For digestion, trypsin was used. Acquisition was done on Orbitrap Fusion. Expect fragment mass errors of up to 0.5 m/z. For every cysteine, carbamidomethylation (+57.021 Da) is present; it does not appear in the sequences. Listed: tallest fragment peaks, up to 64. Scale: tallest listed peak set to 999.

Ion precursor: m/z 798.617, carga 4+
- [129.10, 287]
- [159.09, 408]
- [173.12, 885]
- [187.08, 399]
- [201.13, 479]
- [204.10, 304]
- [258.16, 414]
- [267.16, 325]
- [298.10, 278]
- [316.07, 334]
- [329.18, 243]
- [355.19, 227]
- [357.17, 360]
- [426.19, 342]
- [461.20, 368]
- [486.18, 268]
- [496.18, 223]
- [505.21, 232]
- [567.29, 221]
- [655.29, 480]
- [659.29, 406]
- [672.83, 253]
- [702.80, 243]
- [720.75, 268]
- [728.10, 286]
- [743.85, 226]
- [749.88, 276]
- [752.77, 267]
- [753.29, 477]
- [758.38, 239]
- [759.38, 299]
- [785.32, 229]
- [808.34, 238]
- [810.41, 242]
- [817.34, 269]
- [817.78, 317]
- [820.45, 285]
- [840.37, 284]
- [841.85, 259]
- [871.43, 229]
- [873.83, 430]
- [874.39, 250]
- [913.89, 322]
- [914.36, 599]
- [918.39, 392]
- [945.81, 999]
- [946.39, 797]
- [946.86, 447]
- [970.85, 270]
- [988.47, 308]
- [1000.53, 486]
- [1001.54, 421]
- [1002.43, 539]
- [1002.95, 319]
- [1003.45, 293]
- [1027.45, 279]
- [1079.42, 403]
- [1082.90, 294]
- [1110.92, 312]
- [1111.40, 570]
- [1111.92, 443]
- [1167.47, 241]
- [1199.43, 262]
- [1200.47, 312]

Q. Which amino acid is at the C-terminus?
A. K, lysine.

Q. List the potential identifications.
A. SIGVSVEGELGCLGSLETGM[Oxidation]GDKEDGHGAEGK 0.99

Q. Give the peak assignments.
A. 204.10 y2; 461.20 y5; 655.29 y7; 1027.45 y10; 1199.43 y12; 752.77 y15^2+; 817.78 y16^2+; 873.83 y17^2+; 946.39 y19^2+; 1002.43 y20^2+; 1111.40 y22^2+; 1167.47 y23^2+; 201.13 b2; 258.16 b3; 357.17 b4; 129.10 y1-18; 808.34 y16-18^2+; 426.19 b5-18; 840.37 b9-18; 173.12 a2; 329.18 a4; 1082.90 b22^2+ or y21^2+